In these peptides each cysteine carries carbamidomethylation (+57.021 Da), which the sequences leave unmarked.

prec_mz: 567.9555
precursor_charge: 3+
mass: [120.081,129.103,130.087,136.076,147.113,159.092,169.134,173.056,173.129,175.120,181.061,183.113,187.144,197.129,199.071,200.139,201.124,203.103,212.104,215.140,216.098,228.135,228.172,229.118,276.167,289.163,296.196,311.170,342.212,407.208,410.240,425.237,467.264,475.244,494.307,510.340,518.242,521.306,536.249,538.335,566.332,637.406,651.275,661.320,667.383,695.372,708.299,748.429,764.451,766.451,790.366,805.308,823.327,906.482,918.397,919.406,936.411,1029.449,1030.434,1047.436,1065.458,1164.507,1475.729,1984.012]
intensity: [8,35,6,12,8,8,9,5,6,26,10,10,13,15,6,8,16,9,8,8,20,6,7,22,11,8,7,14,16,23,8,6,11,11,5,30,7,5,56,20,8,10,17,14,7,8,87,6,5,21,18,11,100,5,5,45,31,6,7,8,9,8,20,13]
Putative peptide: VKNPVVELDGDEMTR (confident)
Mods: none
Elemental formula: C71H120N20O26S
Precursor mass error: +2.5 ppm
Explained intensity: 63%
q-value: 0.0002
Species: Sordaria macrospora
Neutral mass: 1700.845 Da
Identified fragments: 169.134 internal PV-28, 173.056 internal DG, 175.120 y1, 197.129 internal PV, 201.124 internal VE-28, 212.104 internal NP, 228.172 b2, 229.118 internal VE, 276.167 y2, 296.196 internal PVV, 311.170 internal NPV, 342.212 b3, 407.208 y3, 410.240 internal NPVV, 425.237 internal PVVE, 510.340 a5, 518.242 y4-18, 521.306 b5-17, 536.249 y4, 538.335 b5, 637.406 b6, 651.275 y5, 708.299 y6, 748.429 b7-18, 766.451 b7, 805.308 y7-18, 823.327 y7, 918.397 y8-18, 936.411 y8, 1047.436 y9-18, 1065.458 y9, 1164.507 y10

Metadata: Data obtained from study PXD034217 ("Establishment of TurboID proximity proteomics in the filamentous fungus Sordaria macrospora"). The sample under study is from Sordaria macrospora. Sample details: material: mycelium; medium: Sordaria Westergaard's medium with 50 nM biotin and 40 mg/L arginine; time: 4 days growth; treatment: biotin boost 10 µM, 30 min; extract: biotin affinity purification (Strep-Tactin). Peptides were generated by digestion with trypsin. The measurements were made on Q Exactive HF. The peak lists were processed by MaxQuant, which moves fragments of known charge to their 1+ m/z.